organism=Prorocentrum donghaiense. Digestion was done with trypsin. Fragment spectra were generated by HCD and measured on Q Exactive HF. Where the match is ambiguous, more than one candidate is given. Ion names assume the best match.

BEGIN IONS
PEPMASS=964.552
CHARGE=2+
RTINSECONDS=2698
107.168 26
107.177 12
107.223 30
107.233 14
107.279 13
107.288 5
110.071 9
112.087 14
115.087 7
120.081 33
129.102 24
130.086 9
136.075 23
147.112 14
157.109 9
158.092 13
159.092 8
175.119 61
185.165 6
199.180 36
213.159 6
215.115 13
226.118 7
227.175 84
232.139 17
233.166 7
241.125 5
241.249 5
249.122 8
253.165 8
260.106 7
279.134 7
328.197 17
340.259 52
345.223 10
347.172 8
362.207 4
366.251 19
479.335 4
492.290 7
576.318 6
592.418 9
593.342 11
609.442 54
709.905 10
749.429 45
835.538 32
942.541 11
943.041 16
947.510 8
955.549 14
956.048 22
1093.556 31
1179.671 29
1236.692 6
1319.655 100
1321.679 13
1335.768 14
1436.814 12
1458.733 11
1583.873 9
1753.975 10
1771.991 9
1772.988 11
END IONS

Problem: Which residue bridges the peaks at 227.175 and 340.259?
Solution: The interval measures 113.084 and matches leucine or isoleucine (L/I), residue mass 113.084.

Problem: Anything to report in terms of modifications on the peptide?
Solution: No, there is none to report.

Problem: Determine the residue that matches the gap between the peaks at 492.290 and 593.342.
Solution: For a gap of 101.052, the match is threonine (T), with residue mass 101.048.

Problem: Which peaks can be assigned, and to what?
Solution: R-NH3 immonium at 112.087 | F immonium at 120.081 | y(1)-H2O at 157.109 | y(1)-NH3 at 158.092 | y(1) at 175.119 | a(2) at 199.180 | y(2)-NH3 at 215.115 | b(2) at 227.175 | y(2) at 232.139 | internal TF at 249.122 | y(3)-NH3 at 328.197 | b(3) at 340.259 | y(3) at 345.223 | internal TFL at 362.207 | y(4) at 492.290 | y(5)-NH3 at 576.318 | b(5)-NH3 at 592.418 | y(5) at 593.342 | b(5) at 609.442 | b(13)-H2O 2+ at 709.905 | y(7) at 749.429 | b(7) at 835.538 | precursor-H2O 2+ at 955.549 | precursor-H2O 2+ 13C at 956.048 | y(10) at 1093.556 | b(10) at 1179.671 | b(11) at 1236.692 | y(12) at 1319.655 | b(12) at 1335.768 | b(13) at 1436.814 | y(13)-NH3 at 1458.733 | b(14) at 1583.873 | b(16) at 1753.975

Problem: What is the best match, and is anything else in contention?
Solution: LLLLRPESQEGVTFLGR
Confidence: 99%